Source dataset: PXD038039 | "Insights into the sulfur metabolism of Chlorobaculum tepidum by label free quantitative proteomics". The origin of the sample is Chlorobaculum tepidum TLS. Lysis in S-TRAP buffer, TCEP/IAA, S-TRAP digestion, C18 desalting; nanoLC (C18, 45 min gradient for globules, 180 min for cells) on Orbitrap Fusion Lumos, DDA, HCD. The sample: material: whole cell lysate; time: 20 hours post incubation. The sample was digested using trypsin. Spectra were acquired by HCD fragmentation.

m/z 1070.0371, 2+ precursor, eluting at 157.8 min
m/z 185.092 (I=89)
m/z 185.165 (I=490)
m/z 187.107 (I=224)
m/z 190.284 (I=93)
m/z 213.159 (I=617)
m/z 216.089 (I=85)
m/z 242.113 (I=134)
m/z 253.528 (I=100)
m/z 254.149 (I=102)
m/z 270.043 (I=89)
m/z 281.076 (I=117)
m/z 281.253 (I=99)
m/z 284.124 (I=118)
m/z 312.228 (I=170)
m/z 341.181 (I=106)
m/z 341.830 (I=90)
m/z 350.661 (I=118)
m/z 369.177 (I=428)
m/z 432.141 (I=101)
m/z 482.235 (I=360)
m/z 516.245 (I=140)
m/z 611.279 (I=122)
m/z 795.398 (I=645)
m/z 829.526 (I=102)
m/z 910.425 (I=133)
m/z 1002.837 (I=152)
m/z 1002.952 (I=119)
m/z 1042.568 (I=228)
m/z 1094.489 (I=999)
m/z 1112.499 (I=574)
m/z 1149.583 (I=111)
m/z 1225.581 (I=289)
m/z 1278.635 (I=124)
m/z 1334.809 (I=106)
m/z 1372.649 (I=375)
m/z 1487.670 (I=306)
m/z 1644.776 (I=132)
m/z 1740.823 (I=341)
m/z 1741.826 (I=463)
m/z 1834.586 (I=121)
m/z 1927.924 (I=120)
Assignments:
482.235: y4+
611.279: y5+ +E
795.398: y7+ +AI
910.425: y8+ +D
1112.499: y9+ +W[Oxidation]
1225.581: y10+ +I
1372.649: y11+ +F
1487.670: y12+ +D
1740.823: y15+ +PGV
213.159: b2+ +LV
312.228: b3+ +V
1094.489: y9-H2O+
185.165: a2+
185.092: int SP
187.107: int VS
242.113: int SPG
254.149: int PGV
341.181: int VSPG
369.177: int PGVD
516.245: int PGVDF
1741.826: y15+ iso1
Proposed peptides:
- LVVSPGVDFIW[Oxidation]DAIEGYSR (90%)
Modified residues: oxidation on W11; Elemental formula: C99H147N23O30; Share of listed intensity explained: 75%; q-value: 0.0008; Protein match: Sulfide dehydrogenase, flavoprotein subunit (fccB-1, Q8KDN1); Residues: 135-153; Taxon: Chlorobaculum tepidum; Order taken from the database: L1-V2, P5-V7, A13-I14, G16-R19